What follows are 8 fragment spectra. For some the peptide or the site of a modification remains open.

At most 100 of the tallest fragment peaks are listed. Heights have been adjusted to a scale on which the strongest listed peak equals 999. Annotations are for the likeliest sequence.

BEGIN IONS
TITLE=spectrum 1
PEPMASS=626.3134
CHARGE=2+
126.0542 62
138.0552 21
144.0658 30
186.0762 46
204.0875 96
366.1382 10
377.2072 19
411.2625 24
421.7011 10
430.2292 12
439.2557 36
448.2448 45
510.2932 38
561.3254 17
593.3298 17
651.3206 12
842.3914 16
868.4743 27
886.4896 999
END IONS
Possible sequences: no reliable match

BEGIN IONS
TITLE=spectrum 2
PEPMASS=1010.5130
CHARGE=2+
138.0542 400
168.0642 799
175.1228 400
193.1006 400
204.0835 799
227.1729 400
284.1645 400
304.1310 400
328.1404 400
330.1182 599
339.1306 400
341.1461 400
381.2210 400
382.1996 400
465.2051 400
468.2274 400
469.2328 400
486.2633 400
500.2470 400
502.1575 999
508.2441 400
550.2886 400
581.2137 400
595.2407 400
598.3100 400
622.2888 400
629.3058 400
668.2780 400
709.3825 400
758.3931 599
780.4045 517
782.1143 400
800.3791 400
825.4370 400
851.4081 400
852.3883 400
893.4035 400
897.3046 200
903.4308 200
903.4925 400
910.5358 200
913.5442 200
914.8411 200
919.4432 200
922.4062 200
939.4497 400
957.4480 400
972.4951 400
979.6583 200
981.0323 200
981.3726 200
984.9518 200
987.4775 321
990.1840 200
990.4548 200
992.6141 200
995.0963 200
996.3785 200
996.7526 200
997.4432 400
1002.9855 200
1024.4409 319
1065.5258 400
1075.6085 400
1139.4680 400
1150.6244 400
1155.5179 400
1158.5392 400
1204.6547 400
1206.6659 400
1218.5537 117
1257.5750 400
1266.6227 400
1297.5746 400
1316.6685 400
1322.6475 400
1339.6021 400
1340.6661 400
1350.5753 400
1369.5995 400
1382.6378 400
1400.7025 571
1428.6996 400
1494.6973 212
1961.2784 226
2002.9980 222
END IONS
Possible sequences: no confident match

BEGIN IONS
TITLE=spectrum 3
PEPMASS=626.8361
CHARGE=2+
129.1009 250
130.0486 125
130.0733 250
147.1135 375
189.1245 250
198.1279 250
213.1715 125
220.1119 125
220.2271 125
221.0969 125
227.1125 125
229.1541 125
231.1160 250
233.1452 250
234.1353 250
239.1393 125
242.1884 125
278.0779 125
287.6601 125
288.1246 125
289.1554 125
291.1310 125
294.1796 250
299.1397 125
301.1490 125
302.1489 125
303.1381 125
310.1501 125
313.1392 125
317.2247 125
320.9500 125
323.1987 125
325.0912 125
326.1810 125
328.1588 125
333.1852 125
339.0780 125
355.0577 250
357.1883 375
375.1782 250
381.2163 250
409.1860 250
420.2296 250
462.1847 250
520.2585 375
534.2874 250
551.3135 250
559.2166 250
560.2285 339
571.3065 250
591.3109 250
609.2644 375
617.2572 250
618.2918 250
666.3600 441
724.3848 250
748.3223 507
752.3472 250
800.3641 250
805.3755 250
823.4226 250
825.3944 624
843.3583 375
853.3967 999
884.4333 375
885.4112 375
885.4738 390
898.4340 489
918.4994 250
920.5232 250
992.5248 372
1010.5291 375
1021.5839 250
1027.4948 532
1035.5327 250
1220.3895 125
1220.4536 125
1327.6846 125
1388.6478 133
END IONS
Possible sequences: unassigned

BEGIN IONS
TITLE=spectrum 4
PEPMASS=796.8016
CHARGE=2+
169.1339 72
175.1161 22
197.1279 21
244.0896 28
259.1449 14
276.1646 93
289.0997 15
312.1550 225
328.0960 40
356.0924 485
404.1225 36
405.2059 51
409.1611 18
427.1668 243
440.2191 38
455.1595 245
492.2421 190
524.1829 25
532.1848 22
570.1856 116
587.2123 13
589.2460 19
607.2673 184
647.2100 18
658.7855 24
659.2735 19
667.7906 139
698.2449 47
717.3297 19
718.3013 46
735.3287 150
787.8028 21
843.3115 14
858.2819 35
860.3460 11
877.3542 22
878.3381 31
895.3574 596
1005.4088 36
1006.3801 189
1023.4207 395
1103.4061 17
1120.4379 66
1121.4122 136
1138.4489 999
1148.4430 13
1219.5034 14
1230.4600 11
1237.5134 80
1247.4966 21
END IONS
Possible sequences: unknown

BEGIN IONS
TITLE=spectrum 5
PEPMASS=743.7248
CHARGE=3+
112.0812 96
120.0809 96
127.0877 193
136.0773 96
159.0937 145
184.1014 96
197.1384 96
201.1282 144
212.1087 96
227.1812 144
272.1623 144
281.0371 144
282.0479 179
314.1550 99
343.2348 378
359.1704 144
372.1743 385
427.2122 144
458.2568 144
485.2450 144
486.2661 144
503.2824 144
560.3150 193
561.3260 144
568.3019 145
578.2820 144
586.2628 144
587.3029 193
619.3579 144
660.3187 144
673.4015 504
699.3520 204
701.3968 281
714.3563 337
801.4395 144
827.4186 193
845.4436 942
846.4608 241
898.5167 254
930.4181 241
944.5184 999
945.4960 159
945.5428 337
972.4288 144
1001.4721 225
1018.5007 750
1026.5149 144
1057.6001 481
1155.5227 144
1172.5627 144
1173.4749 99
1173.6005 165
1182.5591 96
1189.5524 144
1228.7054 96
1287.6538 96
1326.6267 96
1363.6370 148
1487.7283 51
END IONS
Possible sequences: unknown

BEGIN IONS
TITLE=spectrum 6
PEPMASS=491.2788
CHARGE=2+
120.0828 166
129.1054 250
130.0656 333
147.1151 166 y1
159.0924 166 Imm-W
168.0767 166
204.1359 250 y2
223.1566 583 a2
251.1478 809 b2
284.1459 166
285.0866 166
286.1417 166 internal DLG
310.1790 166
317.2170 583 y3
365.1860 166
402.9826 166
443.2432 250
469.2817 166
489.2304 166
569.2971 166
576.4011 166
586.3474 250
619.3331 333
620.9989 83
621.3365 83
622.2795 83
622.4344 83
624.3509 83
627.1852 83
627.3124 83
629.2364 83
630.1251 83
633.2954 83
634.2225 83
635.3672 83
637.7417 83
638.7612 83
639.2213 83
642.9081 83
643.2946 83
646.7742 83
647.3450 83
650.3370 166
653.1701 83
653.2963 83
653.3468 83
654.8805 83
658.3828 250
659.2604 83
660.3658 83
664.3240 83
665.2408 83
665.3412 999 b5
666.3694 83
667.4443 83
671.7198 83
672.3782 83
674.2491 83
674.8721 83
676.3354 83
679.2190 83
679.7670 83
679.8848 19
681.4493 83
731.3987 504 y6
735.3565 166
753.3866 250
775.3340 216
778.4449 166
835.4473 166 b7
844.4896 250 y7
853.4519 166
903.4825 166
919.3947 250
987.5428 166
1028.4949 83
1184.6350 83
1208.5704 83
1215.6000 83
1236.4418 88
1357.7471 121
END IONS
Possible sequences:
- HLIWDLGK [low, 55%]
- none of these [low, 45%]

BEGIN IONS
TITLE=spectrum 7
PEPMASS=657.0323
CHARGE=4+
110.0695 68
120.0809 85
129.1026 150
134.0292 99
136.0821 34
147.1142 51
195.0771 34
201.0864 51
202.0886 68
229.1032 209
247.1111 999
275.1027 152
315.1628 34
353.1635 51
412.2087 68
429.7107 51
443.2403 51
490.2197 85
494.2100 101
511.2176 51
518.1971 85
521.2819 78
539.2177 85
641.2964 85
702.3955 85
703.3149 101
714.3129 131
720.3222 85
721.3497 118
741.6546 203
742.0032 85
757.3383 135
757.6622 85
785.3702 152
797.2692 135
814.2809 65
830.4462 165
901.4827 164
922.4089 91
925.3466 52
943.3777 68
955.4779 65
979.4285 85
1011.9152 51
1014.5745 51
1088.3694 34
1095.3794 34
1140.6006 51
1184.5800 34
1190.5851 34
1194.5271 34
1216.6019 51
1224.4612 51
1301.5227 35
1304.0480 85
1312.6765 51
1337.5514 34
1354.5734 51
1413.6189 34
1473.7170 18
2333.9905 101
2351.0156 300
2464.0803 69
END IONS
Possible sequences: no peptide assigned

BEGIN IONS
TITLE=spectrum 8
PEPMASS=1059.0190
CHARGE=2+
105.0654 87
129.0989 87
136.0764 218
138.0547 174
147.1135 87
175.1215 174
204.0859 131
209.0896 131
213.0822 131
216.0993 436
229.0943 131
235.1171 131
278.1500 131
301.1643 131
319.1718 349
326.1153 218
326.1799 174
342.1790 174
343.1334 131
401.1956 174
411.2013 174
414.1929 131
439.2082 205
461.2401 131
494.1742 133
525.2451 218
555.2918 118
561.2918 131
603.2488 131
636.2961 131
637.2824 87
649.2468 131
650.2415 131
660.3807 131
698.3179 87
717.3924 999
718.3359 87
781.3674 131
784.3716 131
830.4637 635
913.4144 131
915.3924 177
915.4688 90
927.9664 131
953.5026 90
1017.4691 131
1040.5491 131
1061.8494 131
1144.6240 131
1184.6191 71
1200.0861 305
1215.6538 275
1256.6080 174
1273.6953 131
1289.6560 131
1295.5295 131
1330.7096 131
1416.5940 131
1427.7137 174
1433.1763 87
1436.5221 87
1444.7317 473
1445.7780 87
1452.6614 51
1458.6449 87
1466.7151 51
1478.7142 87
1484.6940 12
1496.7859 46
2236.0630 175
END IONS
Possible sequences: no reliable match

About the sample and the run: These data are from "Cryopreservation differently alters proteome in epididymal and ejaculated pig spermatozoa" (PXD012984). The sample is from Sus scrofa domesticus. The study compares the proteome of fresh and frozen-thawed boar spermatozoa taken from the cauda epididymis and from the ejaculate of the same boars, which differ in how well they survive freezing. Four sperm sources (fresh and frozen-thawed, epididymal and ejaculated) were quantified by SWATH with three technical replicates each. Sperm pellets extracted in urea/thiourea/CHAPS buffer, cleaned by 1D SDS-PAGE, in-gel trypsin digestion; nanoLC C18 180 min gradient on TripleTOF 5600, data-dependent acquisition for the spectral library and SWATH for quantification. Experimental condition: material: spermatozoa. The protein sample was treated with trypsin for digestion. The measurements were made on TripleTOF 5600.